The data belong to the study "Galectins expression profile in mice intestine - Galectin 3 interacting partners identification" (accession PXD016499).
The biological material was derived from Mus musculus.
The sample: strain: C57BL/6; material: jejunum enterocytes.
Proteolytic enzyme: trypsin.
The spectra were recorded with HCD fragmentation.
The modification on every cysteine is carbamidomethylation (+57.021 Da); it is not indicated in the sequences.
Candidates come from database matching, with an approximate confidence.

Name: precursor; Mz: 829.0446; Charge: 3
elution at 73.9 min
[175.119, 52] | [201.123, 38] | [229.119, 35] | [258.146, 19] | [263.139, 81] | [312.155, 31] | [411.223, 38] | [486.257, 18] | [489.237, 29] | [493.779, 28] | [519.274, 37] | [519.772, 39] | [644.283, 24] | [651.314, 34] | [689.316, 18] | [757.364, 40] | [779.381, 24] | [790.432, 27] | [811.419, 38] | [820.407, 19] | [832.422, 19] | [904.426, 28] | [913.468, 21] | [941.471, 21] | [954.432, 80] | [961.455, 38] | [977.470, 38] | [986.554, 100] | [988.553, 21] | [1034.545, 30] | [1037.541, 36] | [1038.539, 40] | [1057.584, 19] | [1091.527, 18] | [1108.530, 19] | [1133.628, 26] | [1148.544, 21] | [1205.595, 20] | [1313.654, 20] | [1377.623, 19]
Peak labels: 175.12 (y(1)+) | 757.36 (b(7)+) | 977.47 (y(8)+) | 961.46 (b(9)+) | 651.31 (y(5)+) | 489.24 (y(8)++) | 904.43 (b(8)+) | 644.28 (b(6)+) | 779.38 (y(6)+) | 1148.54 (y(11)+) | 1108.53 (b(10)+) | 1377.62 (y(14)+) | 1091.53 (y(10)+) | 689.32 (y(14)++)
Putative peptide: TNHSGFLFGFGDGGGGPTQTM(+15.99)LDR
Confidence: 0.90
Mods: oxidation on M21 | Precursor mass error: -0.3 ppm | Matched intensity: 31% | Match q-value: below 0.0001 | Organism: Mus musculus | Precursor neutral mass: 2484.112 Da